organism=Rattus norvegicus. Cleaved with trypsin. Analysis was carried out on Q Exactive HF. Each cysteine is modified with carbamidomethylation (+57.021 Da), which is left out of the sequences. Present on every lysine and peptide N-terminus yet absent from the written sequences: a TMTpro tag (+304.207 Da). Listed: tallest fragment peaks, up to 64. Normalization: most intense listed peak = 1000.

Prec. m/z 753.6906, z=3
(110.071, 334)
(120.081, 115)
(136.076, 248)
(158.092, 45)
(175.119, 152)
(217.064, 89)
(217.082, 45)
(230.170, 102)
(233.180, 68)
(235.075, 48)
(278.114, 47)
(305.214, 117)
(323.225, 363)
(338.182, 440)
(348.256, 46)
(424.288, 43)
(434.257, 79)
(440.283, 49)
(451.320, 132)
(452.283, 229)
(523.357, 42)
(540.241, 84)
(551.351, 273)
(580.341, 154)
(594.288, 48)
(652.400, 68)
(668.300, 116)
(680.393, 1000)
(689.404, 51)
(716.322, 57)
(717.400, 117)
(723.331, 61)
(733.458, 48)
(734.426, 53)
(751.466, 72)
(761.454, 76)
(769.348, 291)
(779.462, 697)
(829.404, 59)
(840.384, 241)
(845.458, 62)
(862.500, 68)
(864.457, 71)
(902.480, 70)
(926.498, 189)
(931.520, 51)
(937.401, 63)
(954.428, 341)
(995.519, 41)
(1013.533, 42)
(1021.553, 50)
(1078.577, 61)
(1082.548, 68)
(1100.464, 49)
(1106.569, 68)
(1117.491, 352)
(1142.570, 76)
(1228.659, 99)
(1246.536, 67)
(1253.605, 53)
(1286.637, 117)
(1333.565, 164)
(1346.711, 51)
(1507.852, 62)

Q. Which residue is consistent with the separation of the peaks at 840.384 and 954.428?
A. The interval measures 114.044 and matches asparagine (N), residue mass 114.043.

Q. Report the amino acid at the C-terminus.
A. That is arginine (R).

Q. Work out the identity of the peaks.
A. y(1) at 175.119, y(2) at 338.182, y(4) at 540.241, y(5) at 668.300, y(6) at 769.348, y(7) at 840.384, y(8) at 954.428, y(9) at 1117.491, y(10) at 1246.536, y(11) at 1333.565, b(1) at 452.283, b(2) at 551.351, b(3) at 680.393, b(4) at 779.462, b(5) at 926.498, b(6) at 1013.533, b(7) at 1142.570, y(1)-NH3 at 158.092, y(8)-NH3 at 937.401, y(9)-NH3 at 1100.464, b(4)-H2O at 761.454, b(5)-CH4SO at 862.500, b(6)-H2O at 995.519, b(7)-CH4SO at 1078.577, a(1) at 424.288, a(2) at 523.357, a(3) at 652.400, a(4) at 751.466, internal-M[Oxidation]S-H2O at 217.064, internal-SE at 217.082, internal-M[Oxidation]S at 235.075, internal-YN at 278.114, immonium F at 120.081, immonium Y at 136.076, intact tag at 305.214

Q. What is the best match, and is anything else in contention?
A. FVEVM[Oxidation]SEYNATQSDYR [99%]

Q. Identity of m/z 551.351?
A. You are looking at b(2) at m/z 551.351, which corresponds to the first 2 residues (FV), charge 1+.

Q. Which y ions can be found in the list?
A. y1, y2, y4, y5, y6, y7, y8, y9, y10 and y11.

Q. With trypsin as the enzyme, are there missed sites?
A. No.

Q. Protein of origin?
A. Syntaxin-1A (Stx1a, P32851), residues 127 to 142.